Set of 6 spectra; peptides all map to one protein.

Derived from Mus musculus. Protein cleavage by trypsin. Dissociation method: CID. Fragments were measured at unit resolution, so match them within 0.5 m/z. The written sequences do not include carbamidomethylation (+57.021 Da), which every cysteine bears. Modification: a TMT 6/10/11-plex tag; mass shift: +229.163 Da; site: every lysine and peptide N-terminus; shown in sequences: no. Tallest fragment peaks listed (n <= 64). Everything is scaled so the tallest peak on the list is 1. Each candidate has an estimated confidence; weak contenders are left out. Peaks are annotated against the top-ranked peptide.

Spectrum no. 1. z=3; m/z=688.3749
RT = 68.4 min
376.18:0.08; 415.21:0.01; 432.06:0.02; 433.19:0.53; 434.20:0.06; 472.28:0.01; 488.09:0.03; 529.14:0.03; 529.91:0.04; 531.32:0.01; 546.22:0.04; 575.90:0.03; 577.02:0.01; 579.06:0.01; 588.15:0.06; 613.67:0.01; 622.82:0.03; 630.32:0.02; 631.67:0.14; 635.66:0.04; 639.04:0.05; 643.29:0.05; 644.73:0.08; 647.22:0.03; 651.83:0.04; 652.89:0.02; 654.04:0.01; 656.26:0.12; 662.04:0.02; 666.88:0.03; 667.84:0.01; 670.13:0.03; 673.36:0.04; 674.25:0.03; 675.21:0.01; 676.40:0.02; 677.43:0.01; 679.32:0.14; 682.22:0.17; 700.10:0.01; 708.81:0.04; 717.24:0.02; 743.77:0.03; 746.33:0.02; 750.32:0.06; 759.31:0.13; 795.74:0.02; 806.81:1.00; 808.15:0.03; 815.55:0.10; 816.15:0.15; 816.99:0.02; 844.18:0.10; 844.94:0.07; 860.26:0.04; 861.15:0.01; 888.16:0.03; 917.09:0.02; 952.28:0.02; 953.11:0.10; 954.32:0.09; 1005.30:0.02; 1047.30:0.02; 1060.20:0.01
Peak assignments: 376.18 -> y1, 433.19 -> y2, 546.22 -> y3, 647.22 -> y4, 643.29 -> b11^2, 759.31 -> b13^2, 816.15 -> b14^2, 844.18 -> b15^2, 806.81 -> b14-H2O^2, 682.22 -> parent-H2O^3, 434.20 -> y2 M+1
Peptide: AETVSPGEVDAMTLGK [0.99]

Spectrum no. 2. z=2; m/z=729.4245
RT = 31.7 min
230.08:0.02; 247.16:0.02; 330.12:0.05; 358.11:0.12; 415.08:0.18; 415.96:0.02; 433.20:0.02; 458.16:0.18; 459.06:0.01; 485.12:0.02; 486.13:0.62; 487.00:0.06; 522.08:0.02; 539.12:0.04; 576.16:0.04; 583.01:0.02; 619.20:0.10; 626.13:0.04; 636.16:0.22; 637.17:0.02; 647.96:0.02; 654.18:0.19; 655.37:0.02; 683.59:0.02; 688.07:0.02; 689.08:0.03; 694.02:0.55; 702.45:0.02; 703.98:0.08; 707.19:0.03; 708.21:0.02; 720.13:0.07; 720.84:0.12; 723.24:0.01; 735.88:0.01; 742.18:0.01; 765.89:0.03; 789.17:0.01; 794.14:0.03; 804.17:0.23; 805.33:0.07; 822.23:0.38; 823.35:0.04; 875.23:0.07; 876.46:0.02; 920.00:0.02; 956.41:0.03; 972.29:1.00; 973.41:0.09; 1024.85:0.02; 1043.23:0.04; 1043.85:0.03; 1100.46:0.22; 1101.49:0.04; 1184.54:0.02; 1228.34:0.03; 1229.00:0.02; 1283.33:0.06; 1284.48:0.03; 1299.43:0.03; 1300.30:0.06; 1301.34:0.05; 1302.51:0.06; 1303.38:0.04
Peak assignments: 539.12 -> y5, 707.19 -> y7, 875.23 -> y9, 972.29 -> y10, 1100.46 -> y12, 358.11 -> b1, 415.08 -> b2, 486.13 -> b3, 654.18 -> b5, 822.23 -> b7, 1184.54 -> b11, 619.20 -> y6-NH3, 330.12 -> a1, 458.16 -> a3, 626.13 -> a5, 636.16 -> y6 or b5-H2O, 804.17 -> y8 or b7-H2O, 415.96 -> b2 M+1, 487.00 -> b3 M+1, 655.37 -> b5 M+1, 823.35 -> b7 M+1, 973.41 -> y10 M+1, 1101.49 -> y12 M+1
Peptide: QGAPAPAPPPAVR [0.99]

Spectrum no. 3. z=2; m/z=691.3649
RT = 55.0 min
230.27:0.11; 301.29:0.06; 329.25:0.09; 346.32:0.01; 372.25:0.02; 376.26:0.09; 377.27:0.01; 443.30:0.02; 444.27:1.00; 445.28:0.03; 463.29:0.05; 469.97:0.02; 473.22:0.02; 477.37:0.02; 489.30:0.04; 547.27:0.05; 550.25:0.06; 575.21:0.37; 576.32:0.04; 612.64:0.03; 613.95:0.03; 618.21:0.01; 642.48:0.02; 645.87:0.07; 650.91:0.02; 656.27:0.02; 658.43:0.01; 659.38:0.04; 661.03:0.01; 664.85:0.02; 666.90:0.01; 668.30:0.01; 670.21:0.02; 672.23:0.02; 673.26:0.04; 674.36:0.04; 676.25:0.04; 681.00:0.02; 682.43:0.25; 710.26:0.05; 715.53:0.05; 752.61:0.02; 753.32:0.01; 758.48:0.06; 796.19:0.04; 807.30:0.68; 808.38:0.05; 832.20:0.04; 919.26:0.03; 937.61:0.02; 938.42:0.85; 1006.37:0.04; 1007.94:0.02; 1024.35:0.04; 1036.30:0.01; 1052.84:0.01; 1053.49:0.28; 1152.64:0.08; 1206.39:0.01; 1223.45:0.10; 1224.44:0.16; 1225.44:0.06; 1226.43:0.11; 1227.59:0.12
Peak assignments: 376.26 -> y1, 463.29 -> y2, 550.25 -> y3, 710.26 -> y4, 807.30 -> y5, 938.42 -> y6, 1053.49 -> y7, 329.25 -> b1, 444.27 -> b2, 575.21 -> b3, 919.26 -> b6, 1006.37 -> b7, 301.29 -> a1, 547.27 -> a3, 682.43 -> parent-H2O^2, 377.27 -> y1 M+1, 576.32 -> b3 M+1, 808.38 -> y5 M+1
Peptide: VDMPCSSK [0.99]

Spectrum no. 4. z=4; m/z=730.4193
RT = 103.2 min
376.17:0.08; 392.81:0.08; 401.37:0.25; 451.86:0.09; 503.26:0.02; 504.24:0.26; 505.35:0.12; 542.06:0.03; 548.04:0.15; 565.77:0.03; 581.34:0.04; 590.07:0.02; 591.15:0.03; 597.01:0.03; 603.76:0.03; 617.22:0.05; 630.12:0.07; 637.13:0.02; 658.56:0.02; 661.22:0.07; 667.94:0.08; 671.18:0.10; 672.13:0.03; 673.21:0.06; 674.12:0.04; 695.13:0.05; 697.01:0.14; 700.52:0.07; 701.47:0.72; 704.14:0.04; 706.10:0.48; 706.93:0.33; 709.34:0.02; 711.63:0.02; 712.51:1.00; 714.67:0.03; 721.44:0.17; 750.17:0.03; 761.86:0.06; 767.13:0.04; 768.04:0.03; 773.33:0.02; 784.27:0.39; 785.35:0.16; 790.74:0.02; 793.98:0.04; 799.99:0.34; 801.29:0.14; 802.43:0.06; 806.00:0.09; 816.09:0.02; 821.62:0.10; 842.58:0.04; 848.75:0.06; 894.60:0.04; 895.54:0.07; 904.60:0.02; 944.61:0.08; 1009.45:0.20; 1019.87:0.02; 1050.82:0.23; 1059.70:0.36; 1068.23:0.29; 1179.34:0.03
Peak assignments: 376.17 -> y1, 504.24 -> y2, 617.22 -> y3, 704.14 -> y4, 801.29 -> y5, 401.37 -> y5^2, 451.86 -> y6^2, 821.62 -> y11^2, 548.04 -> y11^3, 1068.23 -> y16^2, 712.51 -> y16^3, 671.18 -> b4, 784.27 -> b5, 392.81 -> b5^2, 1009.45 -> b8, 944.61 -> b14^2, 1059.70 -> b16^2, 895.54 -> b14-H3PO4^2, 1050.82 -> b16-H2O^2 or b16-NH3^2, 706.10 -> parent-H3PO4^4, 505.35 -> y2 M+1, 672.13 -> b4 M+1, 785.35 -> b5 M+1, 802.43 -> y5 M+1
Peptide: VITQIPGATS(ph)PGKVETPSLQK [0.90]; else VITQIPGAT(ph)SPGKVETPSLQK [0.05]
Localization is not certain.

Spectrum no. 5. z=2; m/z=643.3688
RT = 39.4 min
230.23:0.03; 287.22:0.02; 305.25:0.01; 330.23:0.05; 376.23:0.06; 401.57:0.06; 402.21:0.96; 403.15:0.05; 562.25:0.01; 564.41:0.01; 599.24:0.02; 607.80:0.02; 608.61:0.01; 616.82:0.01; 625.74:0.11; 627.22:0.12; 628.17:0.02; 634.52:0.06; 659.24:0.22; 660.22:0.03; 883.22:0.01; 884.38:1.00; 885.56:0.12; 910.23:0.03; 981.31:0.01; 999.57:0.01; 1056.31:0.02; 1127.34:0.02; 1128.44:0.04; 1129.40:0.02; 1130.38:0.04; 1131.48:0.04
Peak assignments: 376.23 -> y1, 562.25 -> y2, 659.24 -> y3, 884.38 -> y5, 287.22 -> b1, 402.21 -> b2, 627.22 -> b4, 910.23 -> b6, 599.24 -> a4, 634.52 -> parent-H2O^2, 403.15 -> b2 M+1, 628.17 -> b4 M+1, 660.22 -> y3 M+1, 885.56 -> y5 M+1
Peptide: GDPQPWK [0.99]

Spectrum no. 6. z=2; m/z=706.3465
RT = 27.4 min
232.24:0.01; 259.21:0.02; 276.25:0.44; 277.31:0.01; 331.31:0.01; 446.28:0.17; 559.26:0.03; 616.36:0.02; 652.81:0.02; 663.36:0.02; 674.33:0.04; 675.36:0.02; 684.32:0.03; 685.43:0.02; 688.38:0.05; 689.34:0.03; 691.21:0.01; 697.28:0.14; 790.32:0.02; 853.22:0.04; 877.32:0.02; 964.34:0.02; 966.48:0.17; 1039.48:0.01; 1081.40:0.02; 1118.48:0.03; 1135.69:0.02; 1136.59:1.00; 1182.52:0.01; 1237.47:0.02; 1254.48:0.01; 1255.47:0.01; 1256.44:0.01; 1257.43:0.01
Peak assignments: 276.25 -> y2, 853.22 -> y9, 966.48 -> y10, 446.28 -> b2, 559.26 -> b3, 790.32 -> b6, 1136.59 -> b10, 1237.47 -> b11, 1118.48 -> b10-H2O, 697.28 -> parent-H2O^2
Peptide: TDLGSSSSGDTR [0.99]

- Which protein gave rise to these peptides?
  G protein-regulated inducer of neurite outgrowth 1 (Gprin1, Q3UNH4).

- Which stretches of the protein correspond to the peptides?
  VDMPCSSK (170-177), TDLGSSSSGDTR (428-439), GDPQPWK (459-465), AETVSPGEVDAMTLGK (491-506), VITQIPGATSPGKVETPSLQK (567-587), QGAPAPAPPPAVR (874-886).

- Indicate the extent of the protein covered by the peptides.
  77 of its 932 residues (8%).